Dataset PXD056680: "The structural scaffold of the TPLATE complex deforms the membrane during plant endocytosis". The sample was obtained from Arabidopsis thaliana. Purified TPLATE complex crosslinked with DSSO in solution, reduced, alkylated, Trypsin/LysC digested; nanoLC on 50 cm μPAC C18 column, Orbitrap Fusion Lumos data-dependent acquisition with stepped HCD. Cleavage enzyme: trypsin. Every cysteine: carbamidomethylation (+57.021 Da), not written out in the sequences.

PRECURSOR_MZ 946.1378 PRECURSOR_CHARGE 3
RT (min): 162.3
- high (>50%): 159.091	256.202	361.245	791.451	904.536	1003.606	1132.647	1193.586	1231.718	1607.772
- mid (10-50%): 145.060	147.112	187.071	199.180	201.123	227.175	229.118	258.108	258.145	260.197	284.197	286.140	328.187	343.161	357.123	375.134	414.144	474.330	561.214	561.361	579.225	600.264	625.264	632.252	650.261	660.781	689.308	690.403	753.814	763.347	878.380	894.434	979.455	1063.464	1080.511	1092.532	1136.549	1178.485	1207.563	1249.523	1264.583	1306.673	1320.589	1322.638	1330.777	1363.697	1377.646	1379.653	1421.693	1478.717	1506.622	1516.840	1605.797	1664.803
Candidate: none found
Precursor neutral mass: 2835.392 Da